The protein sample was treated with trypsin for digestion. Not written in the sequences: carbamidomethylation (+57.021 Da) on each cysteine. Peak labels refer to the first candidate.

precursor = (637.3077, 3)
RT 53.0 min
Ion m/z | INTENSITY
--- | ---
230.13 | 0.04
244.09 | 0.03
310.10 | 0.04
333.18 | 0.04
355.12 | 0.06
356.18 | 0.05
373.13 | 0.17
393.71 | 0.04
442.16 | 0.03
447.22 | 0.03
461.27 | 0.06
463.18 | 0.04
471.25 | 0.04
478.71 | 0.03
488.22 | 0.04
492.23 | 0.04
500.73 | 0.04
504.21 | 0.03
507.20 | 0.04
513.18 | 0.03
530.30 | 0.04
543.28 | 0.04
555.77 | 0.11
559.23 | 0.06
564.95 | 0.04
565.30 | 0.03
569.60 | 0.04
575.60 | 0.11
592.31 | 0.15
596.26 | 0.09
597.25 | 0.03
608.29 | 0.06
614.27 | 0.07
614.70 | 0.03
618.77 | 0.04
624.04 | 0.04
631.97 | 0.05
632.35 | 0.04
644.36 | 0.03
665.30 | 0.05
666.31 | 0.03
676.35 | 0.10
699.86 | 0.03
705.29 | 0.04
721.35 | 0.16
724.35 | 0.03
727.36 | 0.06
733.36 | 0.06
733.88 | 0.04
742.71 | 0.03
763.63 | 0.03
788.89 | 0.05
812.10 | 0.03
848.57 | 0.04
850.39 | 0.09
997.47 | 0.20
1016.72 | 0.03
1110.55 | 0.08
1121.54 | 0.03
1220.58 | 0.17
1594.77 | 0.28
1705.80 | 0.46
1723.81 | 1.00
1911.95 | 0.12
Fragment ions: 333.18 (y3), 461.27 (y4), 592.31 (y5), 721.35 (y6), 850.39 (y7), 997.47 (y8), 1110.55 (y9), 555.77 (y9^2), 676.35 (y11^2), 733.36 (y12^2), 1594.77 (y13), 1723.81 (y14), 608.29 (y15^3), 559.23 (b5), 1220.58 (y10-H2O), 724.35 (y12-H2O^2), 788.89 (y13-H2O^2), 1705.80 (y14-H2O)
Top hit: SVEENLQLFEEMKEGK
Match confidence: 99%
Alternatives: none in contention
Modified residues: none
Theoretical neutral mass: 1908.9139 Da
Matched intensity: 60%
Backbone bonds with an ion: 12 of 15
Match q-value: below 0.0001
Stretches of unproven order: L6-Q7, E14-K16